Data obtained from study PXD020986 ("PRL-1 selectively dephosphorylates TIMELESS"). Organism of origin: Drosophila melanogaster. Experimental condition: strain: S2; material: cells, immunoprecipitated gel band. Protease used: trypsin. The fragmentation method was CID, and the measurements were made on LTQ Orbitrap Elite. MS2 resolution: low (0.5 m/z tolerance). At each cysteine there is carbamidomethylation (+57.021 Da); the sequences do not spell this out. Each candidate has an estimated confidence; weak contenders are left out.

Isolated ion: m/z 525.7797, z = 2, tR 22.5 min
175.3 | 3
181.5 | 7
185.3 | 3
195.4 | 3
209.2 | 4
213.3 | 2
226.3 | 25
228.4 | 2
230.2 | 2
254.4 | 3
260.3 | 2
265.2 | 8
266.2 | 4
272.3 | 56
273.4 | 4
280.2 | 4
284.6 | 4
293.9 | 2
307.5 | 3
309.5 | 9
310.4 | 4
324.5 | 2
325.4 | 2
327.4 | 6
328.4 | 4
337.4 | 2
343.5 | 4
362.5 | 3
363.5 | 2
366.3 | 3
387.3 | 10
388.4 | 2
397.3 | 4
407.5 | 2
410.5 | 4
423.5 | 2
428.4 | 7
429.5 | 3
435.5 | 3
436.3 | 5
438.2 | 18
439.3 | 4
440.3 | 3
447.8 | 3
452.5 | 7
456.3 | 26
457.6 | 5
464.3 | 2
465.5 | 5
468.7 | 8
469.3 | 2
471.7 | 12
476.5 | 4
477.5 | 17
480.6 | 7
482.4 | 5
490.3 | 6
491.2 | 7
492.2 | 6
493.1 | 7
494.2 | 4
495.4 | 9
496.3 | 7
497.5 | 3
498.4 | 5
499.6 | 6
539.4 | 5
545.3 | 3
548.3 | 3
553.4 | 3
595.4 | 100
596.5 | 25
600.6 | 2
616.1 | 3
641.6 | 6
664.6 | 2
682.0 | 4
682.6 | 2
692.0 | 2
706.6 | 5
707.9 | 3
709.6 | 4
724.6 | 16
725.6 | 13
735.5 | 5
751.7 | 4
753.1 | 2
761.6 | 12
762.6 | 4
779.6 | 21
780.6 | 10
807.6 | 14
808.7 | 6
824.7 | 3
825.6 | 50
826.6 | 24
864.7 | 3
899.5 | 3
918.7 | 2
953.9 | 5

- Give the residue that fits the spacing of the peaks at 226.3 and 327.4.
  Delta = 101.1; match: threonine (T) (residue mass 101.0).

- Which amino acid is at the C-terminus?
  Arginine [R].

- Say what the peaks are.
  175.3 y(1) +R
272.3 y(2) +P
498.4 y(4) +PE
595.4 y(5) +P
724.6 y(6) +E
825.6 y(7) +T
477.5 y(8) 2+ +K
226.3 b(2) +PK
327.4 b(3) +T
456.3 b(4) +E
553.4 b(5) +P
779.6 b(7) +PE
807.6 y(7)-H2O
209.2 b(2)-NH3
761.6 b(7)-H2O
596.5 y(5) M+1
762.6 b(7)-H2O M+1
780.6 b(7) M+1
808.7 y(7)-H2O M+1
826.6 y(7) M+1

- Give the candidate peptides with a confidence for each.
  PKTEPPEPR
Confidence: 99%
Also possible: none found

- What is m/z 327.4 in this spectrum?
  The ion b(3) accounts for m/z 327.4: the first 3 residues (PKT), charge 1+.

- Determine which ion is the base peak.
  m/z: 595.4 | Ion: y(5) | Description: the last 5 residues (PPEPR), charge 1+